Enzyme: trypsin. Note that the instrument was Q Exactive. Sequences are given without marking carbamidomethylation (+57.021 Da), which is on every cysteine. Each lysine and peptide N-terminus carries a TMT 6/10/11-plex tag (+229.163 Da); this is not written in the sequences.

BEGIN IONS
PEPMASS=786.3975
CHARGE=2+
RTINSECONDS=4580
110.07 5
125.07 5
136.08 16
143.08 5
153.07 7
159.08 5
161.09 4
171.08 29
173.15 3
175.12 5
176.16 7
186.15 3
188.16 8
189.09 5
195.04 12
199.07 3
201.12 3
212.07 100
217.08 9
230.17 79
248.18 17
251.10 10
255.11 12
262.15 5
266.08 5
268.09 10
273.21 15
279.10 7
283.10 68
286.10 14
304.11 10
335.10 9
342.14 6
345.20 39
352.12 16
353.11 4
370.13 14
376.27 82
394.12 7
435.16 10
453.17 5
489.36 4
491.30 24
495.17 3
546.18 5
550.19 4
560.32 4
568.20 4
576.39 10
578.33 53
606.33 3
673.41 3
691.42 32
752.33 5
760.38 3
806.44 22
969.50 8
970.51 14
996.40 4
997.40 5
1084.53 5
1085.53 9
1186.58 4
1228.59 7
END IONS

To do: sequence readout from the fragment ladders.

The uncharged mass of the precursor at m/z 786.3975 (2+) is 1570.780 Da.

y ions in order from the C-terminus, measured from water plus a proton (19.018):
y1 376.27: +357.25 = K(+229.16)
y2 489.36: +113.09 = L/I
y3 576.39: +87.03 = S
y4 691.42: +115.03 = D
Delta (MH+ - last y): 880.37 = a stretch of undetermined residues

b ions: N-terminus first, starting mass one proton (1.007):
b1 345.20: +344.19 = a mass that would fit D, after taking off the terminal +229.16
b? 752.33: +407.13 = a stretch of undetermined residues
b? 996.40: +244.07 = a gap that could be D + E, or M(+15.99) + P
Remaining mass between the last b ion and MH+ - H2O: 557.38 = a stretch of undetermined residues

Between the cleavages of b 752.33 and y 691.42, by the precursor mass: 129.05 = E

What the steps support is (344.19 Da)(407.13 Da)EDSLK; they leave the rest open. Mass does not tell L from I, so L stands for either.

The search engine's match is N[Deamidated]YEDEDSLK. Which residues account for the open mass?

344.19 = [TMT6plex]-N[Deamidated] (calculated 344.190)
407.13 = YED (calculated 407.133)
Total: 1570.777 Da calculated, 1570.780 Da from the precursor.

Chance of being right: 99%
Peaks accounted for: 136.08 = imm Y, 230.17 = tag ion, 345.20 = b1, 376.27 = y1, 489.36 = y2, 576.39 = y3, 673.41 = y4-H2O, 691.42 = y4, 752.33 = b4, 996.40 = b6, 997.40 = b6 13C